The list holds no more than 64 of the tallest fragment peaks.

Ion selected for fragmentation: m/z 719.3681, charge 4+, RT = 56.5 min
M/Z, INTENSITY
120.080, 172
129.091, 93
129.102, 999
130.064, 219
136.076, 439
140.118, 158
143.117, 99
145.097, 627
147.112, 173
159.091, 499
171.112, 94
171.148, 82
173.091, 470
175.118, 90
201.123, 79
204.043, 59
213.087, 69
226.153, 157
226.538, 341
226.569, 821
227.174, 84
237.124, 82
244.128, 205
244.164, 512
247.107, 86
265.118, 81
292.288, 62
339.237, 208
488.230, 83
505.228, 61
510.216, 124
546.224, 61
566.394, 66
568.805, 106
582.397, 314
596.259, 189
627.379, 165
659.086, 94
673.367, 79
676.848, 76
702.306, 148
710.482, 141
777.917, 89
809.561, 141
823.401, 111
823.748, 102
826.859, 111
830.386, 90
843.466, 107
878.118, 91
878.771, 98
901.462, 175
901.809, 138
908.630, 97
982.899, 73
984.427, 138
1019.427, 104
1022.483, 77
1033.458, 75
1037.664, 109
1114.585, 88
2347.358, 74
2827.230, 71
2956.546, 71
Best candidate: TAAYGHFGRDDPDFTWEVVKPLKPK
Estimated probability: 0.90
Modified residues: none | Molecular formula: C134H196N34O37 | Mass error: -2.4 ppm | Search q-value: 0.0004 | Protein match: S-adenosylmethionine synthase 3 (METK3, Q9SJL8) | Residues: 365-389 | Species: Arabidopsis thaliana | Stretches of unproven order: T1-A2, Y4-D11, P12-D13, F14-W16, P21-K23
Peak identities:
* 129.102 = y1-H2O
* 145.097 = a2
* 244.164 = y2
* 159.091 = Imm-W
* 173.091 = b2
* 136.076 = Imm-Y
* 582.397 = y5
* 339.237 = int(KPL)
* 244.128 = b3
* 596.259 = b11++
* 901.462 = y23+++
* 147.112 = y1
* 120.080 = Imm-F
* 226.153 = y2-H2O
* 702.306 = b13++
* 710.482 = y6
* 809.561 = y7
* 1037.664 = y9
* 908.630 = y8
* 1033.458 = b18++
* 213.087 = int(DP)

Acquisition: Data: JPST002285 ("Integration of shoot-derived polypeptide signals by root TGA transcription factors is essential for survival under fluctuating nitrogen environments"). The origin of the sample is Arabidopsis thaliana. Digestion: trypsin. Setup: Orbitrap Exploris 480, HCD.